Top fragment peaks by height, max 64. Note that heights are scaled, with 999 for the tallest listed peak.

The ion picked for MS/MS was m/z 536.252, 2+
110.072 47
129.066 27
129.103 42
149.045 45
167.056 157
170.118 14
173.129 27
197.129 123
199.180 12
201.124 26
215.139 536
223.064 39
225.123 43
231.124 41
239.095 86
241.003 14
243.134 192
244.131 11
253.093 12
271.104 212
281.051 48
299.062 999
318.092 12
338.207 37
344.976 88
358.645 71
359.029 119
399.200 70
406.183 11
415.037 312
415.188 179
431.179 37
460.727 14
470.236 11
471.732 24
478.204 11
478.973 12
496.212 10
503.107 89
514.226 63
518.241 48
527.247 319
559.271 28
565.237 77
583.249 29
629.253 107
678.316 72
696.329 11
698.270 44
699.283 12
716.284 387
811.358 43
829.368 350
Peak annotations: {"imm(H)": 110.072, "LS-CO internal": 173.129, "LS internal": 201.124, "a2": 215.139, "b2-H2O": 225.123, "b2": 243.134, "DK internal": 244.131, "y2-H2O": 253.093, "y2": 271.104, "SDD internal": 318.092, "b3-H2O": 338.207, "y6^2": 358.645, "y3": 399.200, "y7-H2O^2": 406.183, "y7^2": 415.188, "LSDD internal": 431.179, "b8-H2O^2": 460.727, "y8^2": 471.732, "y4-H2O": 496.212, "y4": 514.226, "p-H2O^2": 527.247, "y5": 629.253, "y6-H2O": 698.270, "y6": 716.284, "y7-H2O": 811.358, "y7": 829.368}
Putative peptide: EILSDDKHD
Chance of being right: 0.99
Alternative assignments: none
Mods: none; Elemental formula: C44H70N12O19; Share of listed intensity explained: 53%; Observed mass: 1070.489 Da

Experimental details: The sample originates from Homo sapiens. Peptides were fragmented with HCD.